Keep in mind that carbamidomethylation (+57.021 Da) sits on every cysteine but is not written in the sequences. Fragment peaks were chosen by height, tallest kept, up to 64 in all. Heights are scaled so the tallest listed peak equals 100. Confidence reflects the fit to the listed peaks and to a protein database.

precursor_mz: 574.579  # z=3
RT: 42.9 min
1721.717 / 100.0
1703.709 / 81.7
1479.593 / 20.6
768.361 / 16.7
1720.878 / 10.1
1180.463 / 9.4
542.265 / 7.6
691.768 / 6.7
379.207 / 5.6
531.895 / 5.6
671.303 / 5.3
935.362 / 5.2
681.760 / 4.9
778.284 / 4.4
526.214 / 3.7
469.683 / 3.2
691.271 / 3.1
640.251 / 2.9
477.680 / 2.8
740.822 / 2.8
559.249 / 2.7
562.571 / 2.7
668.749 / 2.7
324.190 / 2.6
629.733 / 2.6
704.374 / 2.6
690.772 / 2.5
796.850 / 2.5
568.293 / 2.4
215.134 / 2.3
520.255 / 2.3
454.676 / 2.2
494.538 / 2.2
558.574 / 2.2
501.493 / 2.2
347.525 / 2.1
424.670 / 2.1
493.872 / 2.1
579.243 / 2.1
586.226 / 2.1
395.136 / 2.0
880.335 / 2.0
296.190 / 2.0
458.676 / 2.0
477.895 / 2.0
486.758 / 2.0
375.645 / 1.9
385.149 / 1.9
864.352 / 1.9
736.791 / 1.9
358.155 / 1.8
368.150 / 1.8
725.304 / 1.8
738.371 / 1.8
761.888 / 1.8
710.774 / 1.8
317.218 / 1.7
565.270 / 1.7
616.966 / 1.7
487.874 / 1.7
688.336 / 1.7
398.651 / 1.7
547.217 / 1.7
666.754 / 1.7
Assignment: ELVTGEEASPEYFGR plus a calcium ion in place of two protons (+37.947 Da), site not determined 90%
Precursor neutral mass: 1720.715 Da
Peak identities: b3-H2O = 324.190 | y3 = 379.207 | y13^3+ = 493.872 | y4 = 542.265 | y9^2+ = 547.217 | y11^2+ = 640.251 | y5 = 671.303 | y12-H2O^2+ = 681.760 | y12^2+ = 690.772 | y12^2+ M+1 = 691.271 | y6 = 768.361 | b7-H2O = 778.284 | y14^2+ = 796.850 | b11 = 1180.463 | y13 = 1479.593 | parent = 1721.717

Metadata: The proteins underwent trypsin digestion.